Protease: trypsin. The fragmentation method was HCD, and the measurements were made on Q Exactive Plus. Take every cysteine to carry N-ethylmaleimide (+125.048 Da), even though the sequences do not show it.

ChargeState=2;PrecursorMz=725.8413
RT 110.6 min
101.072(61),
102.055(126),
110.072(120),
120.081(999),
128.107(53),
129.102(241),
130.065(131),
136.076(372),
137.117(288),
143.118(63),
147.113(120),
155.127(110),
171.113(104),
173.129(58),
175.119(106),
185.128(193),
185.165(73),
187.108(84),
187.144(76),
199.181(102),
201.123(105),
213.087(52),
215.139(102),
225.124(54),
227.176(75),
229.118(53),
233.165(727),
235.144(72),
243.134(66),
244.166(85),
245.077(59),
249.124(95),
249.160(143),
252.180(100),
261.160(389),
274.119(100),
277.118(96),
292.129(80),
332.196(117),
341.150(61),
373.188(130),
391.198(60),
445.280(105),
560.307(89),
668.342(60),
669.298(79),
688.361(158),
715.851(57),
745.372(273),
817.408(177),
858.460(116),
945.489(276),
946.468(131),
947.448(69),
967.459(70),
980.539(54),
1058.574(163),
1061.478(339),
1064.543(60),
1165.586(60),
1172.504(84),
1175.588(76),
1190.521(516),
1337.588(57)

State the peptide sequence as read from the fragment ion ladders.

Given a precursor m/z of 725.8413 and a charge of 2+, the neutral mass equals 1449.668 Da.

From a start of water plus a proton (19.018), the y ions read from the C-terminal end:
y1 185.128: +166.110 = R(+10.01)
y2 332.196: +147.068 = F
y3 445.280: +113.084 = L/I
y4 560.307: +115.027 = D
y5 688.361: +128.054 = Q
y6 817.408: +129.047 = E
y8 1061.478: +244.070 = a gap, perhaps D + E, or M(+15.99) + P
y9 1190.521: +129.043 = E
y10 1337.588: +147.067 = F
From the end of the y ladder to the whole peptide (MH+): 113.09 = L/I

Putting the steps together: LFE{244.070}EQDLFR[+10.0083]. This is not a full sequence. L = Leu or Ile.

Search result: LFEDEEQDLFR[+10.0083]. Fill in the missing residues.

Gap 244.070 -> DE (244.070)
Whole peptide: calculated 1449.665 Da, measured 1449.668.

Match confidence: 0.99
Peak annotations: 101.072 Q immonium, 102.055 E immonium, 120.081 F immonium, 185.128 y1, 201.123 int DL-CO, 229.118 int DL, 233.165 a2, 245.077 int ED, 249.124 int FE-CO, 261.160 b2, 277.118 int FE, 332.196 y2, 445.280 y3, 560.307 y4, 669.298 y10²⁺, 688.361 y5, 817.408 y6, 1061.478 y8, 1172.504 y9-H2O, 1190.521 y9, 1337.588 y10